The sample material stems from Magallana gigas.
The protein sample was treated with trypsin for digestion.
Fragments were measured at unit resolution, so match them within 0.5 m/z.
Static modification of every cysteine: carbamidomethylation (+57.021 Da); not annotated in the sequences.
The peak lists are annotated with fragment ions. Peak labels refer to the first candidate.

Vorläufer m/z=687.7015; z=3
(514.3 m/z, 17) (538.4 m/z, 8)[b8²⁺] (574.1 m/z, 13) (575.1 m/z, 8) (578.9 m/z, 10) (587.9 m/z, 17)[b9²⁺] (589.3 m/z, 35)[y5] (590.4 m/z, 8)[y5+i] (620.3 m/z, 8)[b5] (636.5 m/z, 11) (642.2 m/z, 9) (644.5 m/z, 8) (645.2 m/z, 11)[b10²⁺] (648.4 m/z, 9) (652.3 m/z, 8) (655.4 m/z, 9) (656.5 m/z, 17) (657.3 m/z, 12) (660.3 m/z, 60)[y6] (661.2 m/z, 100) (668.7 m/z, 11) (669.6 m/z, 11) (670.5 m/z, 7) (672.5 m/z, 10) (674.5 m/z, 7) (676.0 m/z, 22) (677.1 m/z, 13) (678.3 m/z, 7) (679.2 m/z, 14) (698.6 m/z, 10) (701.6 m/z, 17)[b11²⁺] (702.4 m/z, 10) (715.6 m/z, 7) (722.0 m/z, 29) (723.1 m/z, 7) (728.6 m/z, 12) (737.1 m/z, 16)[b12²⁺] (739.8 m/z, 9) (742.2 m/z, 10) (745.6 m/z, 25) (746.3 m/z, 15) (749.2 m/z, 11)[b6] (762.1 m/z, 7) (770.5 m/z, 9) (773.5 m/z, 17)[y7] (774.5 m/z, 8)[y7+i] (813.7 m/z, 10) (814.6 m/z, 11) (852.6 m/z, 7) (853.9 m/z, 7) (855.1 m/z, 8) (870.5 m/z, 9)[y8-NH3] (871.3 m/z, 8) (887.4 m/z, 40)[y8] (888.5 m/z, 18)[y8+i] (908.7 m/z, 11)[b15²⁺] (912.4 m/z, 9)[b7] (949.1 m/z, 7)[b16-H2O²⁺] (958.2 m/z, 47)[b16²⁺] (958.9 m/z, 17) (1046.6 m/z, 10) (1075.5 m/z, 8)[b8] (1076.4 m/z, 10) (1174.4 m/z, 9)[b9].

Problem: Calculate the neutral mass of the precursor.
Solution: Take the m/z, subtract 1.00728, multiply what remains by 3, and you get 2060.083 Da.

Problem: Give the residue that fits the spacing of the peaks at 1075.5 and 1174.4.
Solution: It works out to 98.9, which fits valine (V) (residue mass 99.1).

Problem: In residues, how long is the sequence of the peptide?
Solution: 17 residues long.

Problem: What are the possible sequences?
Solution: TKYNLEYYVNLATELVK
Assignment confidence: 99%

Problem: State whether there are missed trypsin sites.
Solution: The peptide has 1, after K2.

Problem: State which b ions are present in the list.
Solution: b5, b6, b7, b8, b9, b10, b11, b12, b15 and b16.

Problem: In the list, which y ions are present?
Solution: y5, y6, y7 and y8.